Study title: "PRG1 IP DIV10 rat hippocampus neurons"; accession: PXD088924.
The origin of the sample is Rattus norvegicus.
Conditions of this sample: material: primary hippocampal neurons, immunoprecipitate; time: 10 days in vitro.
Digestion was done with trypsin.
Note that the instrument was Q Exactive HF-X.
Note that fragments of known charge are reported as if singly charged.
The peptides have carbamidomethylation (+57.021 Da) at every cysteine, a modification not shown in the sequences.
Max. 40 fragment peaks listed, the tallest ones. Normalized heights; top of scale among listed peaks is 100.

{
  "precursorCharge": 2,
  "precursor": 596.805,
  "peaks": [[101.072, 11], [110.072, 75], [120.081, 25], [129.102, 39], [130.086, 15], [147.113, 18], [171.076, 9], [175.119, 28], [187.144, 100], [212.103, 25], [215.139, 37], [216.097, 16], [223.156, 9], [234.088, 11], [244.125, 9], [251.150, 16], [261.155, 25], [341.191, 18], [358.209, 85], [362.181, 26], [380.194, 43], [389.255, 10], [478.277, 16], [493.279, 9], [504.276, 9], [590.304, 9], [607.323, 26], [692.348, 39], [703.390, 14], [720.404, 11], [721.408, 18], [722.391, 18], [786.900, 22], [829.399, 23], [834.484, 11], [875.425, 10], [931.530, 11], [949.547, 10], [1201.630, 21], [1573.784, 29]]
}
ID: CTPSVISFGPK
How sure: 90%
Formula: C53H85N13O16S; Backbone bonds with an ion: 3 of 10; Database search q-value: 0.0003; Measured neutral mass: 1191.595 Da
Assignments:
* 129.10 = y1-H2O
* 120.08 = Imm-F
* 147.11 = y1
* 130.09 = y1-NH3
* 834.48 = y8
* 931.53 = y9
* 234.09 = a2